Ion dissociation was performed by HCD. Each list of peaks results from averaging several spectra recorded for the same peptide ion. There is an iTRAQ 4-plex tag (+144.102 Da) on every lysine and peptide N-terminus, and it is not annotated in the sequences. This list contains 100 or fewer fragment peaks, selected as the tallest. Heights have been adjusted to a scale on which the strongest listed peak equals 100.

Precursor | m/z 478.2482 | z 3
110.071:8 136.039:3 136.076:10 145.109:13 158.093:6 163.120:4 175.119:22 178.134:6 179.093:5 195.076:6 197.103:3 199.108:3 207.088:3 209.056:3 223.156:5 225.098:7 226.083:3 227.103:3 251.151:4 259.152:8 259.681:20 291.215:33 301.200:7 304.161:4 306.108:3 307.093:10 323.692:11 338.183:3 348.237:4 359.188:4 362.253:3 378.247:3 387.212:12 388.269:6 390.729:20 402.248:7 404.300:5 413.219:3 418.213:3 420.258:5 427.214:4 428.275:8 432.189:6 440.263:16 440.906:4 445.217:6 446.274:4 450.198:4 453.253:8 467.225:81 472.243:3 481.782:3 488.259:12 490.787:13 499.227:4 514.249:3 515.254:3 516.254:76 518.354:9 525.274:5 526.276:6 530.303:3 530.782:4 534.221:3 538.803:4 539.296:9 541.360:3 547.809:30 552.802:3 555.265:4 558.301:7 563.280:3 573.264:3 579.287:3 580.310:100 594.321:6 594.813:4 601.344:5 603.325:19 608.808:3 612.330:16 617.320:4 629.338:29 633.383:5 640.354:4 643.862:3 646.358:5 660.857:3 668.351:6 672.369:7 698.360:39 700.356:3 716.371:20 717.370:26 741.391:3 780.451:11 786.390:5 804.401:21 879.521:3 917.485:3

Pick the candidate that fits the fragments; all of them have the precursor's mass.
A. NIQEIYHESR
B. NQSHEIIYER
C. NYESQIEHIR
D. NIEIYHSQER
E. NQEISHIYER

Which one? E, NQEISHIYER. In terms of matched b and y ions, the counts are 5 for A, 7 for B, 3 for C, 3 for D and 14 for E.

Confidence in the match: 99%
Labelled peaks:
immonium H: 110.071
immonium Y: 136.076
tag ion: 145.109
y1-NH3: 158.093
y1: 175.119
int(SH-CO): 197.103
int(SH-H2O): 207.088
int(HI-CO): 223.156
int(SH): 225.098
int(HI): 251.151
b1: 259.152
y2: 304.161
int(ISH): 338.183
y5 2+: 359.188
b2: 387.212
b6-H2O 2+: 418.213
b6 2+: 427.214
y3-NH3: 450.198
y3: 467.225
p-H2O 3+: 472.243
a3: 488.259
b3-NH3: 499.227
y8-NH3 2+: 515.254
b3: 516.254
y4-NH3: 563.280
y9-NH3 2+: 579.287
y4: 580.310
a4: 601.344
b4: 629.338
b5-H2O: 698.360
b5: 716.371
y5: 717.370
y6-H2O: 786.390
y6: 804.401
y7: 917.485